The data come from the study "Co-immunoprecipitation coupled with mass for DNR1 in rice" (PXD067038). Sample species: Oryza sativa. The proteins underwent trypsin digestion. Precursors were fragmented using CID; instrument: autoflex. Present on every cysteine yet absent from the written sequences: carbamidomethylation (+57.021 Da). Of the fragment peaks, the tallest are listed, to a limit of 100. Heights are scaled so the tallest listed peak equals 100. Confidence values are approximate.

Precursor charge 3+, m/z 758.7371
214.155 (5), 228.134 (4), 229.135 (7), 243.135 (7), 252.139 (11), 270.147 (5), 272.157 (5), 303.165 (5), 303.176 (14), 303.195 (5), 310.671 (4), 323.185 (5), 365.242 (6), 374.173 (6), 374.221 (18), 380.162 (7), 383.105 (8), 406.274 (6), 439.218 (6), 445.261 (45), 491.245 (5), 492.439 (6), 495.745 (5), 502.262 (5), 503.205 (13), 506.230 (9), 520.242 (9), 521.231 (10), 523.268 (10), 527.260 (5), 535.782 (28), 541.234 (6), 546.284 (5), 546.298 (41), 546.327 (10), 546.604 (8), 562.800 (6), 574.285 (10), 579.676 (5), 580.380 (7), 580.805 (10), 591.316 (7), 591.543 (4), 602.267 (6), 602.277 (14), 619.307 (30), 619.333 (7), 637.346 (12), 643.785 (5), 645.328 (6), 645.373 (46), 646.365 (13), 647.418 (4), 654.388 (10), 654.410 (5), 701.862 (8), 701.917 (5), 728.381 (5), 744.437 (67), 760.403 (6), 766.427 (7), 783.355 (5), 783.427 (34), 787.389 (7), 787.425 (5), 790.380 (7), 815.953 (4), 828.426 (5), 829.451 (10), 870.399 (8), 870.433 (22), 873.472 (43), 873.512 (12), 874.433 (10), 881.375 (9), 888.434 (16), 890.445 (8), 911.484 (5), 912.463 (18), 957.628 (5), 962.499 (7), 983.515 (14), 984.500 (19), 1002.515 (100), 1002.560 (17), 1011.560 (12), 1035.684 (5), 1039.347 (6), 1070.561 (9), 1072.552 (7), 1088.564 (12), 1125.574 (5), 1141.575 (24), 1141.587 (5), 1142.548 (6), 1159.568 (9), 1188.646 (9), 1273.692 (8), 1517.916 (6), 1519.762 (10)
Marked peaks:
m/z 303.176: y3
m/z 374.221: y4
m/z 546.298: y6
m/z 645.373: y7
m/z 323.185: y7^2+
m/z 744.437: y8
m/z 873.472: y9
m/z 1002.515: y10
m/z 1273.692: y13
m/z 637.346: y13^2+
m/z 520.242: b4
m/z 619.307: b5
m/z 787.389: b7
m/z 888.434: b8
m/z 1088.564: b10
m/z 503.205: b4-NH3
m/z 602.277: b5-NH3
m/z 870.433: b8-H2O
m/z 983.515: b9-H2O
m/z 984.500: b9-NH3
m/z 1070.561: b10-H2O
m/z 1141.587: b11-H2O
m/z 214.155: a2
m/z 591.316: a5
m/z 243.135: internal LE
m/z 491.245: internal LDYV
First choice: QLDYVPATISALEEVVTAAAGR
Confidence in the match: secure
Mods: none | Formula: C100H164N26O34 | Theoretical neutral mass: 2273.1903 Da | Precursor mass error: -0.4 ppm | Intensity explained: 46% | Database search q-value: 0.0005 | Protein match: Glycolate oxidase 1 (GLO1, Q10CE4) | Location: 259-280 | Protein's organism: Oryza sativa | Residues whose order the peaks leave open: Q1-Y4, P6-A7, A11-L12, T17-A18, A20-R22